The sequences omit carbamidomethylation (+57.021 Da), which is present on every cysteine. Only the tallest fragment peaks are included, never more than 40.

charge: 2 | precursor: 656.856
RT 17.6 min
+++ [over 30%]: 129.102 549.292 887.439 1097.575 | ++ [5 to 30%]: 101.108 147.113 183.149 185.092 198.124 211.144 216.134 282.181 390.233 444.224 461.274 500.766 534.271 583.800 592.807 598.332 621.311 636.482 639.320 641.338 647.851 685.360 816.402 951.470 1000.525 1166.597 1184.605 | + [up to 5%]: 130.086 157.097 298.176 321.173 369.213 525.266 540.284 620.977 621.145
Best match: KSPLAMSHASGVK
Confidence: near certain, 99%
Modified residues: none | Share of listed intensity explained: 92% | From protein: Lysine-rich nucleolar protein 1 (KNOP1, Q1ED39) | Residues: 118-130 | Protein's organism: Homo sapiens | Measured neutral mass: 1311.697 Da
Fragment matches:
y1	147.113
y4	390.233
y5	461.274
y6	598.332
y7	685.360
y8	816.402
y9	887.439
y9++	444.224
y10	1000.525
y10++	500.766
y11	1097.575
y11++	549.292
y12	1184.605
y12++	592.807
b2	216.134
b11++	534.271
b12	1166.597
b12++	583.800
y1-H2O	129.102
y1-NH3	130.086
y11-H2O++	540.284
b2-H2O	198.124
b11-H2O++	525.266
a1	101.108
precursor-H2O++	647.851
int. GV	157.097
int. PL-CO	183.149
int. SP	185.092
int. PL	211.144
int. PLA	282.181
int. SPL	298.176
int. SPLA	369.213

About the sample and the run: This sample is of Homo sapiens origin. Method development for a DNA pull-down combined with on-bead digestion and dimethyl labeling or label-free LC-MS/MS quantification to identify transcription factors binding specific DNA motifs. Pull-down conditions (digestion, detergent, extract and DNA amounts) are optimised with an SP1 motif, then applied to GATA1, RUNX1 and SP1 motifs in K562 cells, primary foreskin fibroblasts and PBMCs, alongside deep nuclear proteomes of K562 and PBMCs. The sample: method: label-free. enzyme=trypsin. Fragmented by HCD.